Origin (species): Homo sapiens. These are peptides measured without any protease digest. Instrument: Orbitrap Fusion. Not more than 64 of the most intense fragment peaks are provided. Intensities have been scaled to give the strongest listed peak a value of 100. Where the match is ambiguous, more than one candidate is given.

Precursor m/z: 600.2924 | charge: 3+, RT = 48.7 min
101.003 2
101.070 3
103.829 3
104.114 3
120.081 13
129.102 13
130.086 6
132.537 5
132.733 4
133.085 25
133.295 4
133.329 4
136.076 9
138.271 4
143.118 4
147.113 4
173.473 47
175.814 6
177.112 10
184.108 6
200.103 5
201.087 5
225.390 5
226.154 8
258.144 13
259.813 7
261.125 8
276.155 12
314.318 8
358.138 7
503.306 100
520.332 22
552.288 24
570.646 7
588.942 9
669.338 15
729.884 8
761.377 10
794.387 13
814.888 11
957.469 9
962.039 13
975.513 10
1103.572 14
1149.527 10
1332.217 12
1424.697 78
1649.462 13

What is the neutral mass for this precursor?
The m/z less the proton mass (1.00728), all multiplied by 3, is 1797.855 Da.

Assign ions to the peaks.
147.113 → y1 +K
276.155 → y2 +E
761.377 → y6
975.513 → y8 +TL
1103.572 → y10 +GA
552.288 → y10(2+)
669.338 → y12(2+) +SF
1424.697 → y13 +S
794.387 → y14(2+) +Y
129.102 → y1-H2O
130.086 → y1-NH3
258.144 → y2-H2O
358.138 → b3-NH3
184.108 → a2
120.081 → imm. F
136.076 → imm. Y

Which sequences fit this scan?
NPYSSFGATLVRDDEK (confidence 99%)

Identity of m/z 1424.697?
mz=1424.697; ion=y13; description=the last 13 residues (SSFGATLVRDDEK), charge 1+